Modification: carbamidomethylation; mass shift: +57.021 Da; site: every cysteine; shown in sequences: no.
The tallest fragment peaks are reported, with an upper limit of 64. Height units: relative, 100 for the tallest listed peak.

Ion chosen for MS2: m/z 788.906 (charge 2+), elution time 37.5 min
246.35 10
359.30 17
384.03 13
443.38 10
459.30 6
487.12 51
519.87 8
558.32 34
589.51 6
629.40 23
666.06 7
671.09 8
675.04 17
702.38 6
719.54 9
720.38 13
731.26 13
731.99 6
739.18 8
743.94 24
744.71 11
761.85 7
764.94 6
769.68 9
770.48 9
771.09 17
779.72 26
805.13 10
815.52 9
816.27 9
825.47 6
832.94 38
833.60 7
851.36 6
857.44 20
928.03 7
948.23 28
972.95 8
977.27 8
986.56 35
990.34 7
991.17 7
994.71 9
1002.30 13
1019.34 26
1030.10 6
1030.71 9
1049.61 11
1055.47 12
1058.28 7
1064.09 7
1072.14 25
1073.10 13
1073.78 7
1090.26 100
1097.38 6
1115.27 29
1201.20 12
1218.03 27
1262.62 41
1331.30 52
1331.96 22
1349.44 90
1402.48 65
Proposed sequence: NISFEELDAAQIAR (0.99)
Molecular formula: C68H109N19O24
Calculated mass: 1575.7893 Da
Explained intensity: 59%
Organism: Trichococcus patagoniensis
Order taken from the database: L7-D8
Annotation: 1090.26 -> b(10), 1349.44 -> y(12), 1402.48 -> b(13), 1331.30 -> b(12), 487.12 -> y(4), 1262.62 -> y(11), 986.56 -> y(9), 558.32 -> y(5) or y(10)++, 1115.27 -> y(10), 948.23 -> b(8), 779.72 -> prec-H2O++, 1019.34 -> b(9), 629.40 -> y(6), 857.44 -> y(8), 359.30 -> y(3), 720.38 -> b(6), 1002.30 -> b(9)-NH3, 816.27 -> b(7)-NH3, 731.99 -> y(13)++, 1097.38 -> y(10)-H2O

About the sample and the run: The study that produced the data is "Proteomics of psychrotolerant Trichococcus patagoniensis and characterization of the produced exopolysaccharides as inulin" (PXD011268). Organism: Trichococcus patagoniensis. Recorded for this sample: strain: DSM 18806T; material: cells; treatment: growth at 30 °C; extract: French press lysate, in-gel tryptic digest; fraction: gel slice b. Proteolytic enzyme: trypsin. Mass spectrometer: LTQ Orbitrap. Fragmentation method: CID. Fragment tolerance: 0.5 m/z.